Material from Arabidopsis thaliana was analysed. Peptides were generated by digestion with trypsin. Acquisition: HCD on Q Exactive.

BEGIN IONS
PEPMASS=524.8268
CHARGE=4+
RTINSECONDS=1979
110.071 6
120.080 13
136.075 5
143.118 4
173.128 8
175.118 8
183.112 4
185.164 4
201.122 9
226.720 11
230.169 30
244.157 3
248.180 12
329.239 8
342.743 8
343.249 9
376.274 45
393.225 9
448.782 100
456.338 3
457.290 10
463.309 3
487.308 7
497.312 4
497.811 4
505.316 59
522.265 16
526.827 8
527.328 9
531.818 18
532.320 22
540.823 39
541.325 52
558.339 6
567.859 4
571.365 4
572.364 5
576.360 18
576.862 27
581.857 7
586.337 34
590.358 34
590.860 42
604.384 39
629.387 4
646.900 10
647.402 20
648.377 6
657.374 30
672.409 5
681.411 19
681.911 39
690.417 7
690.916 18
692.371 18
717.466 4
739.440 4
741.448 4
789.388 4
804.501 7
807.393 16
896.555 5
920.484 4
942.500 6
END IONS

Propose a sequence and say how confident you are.
1. [+229.1629]-PK[+229.1629]PDPSVLSIVEK[+229.1629], firm

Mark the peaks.
376.274 -> y1 | 505.316 -> y2 | 604.384 -> y3 | 717.466 -> y4 | 804.501 -> y5 | 342.743 -> b2^2 | 896.555 -> b4 | 448.782 -> b4^2 | 497.312 -> b5^2 | 540.823 -> b6^2 | 590.358 -> b7^2 | 646.900 -> b8^2 | 690.417 -> b9^2 | 487.308 -> y2-H2O | 244.157 -> y2-H2O^2 | 531.818 -> b6-H2O^2 | 681.411 -> b9-H2O^2 | 173.128 -> int(LS-CO) | 183.112 -> int(LS-H2O) | 201.122 -> int(LS) | 230.169 -> intact tag | 497.811 -> b5^2 isotope | 532.320 -> b6-H2O^2 isotope | 541.325 -> b6^2 isotope | 590.860 -> b7^2 isotope

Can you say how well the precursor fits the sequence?
The calculated m/z equals 524.8288; accordingly, the error equals -3.8 ppm.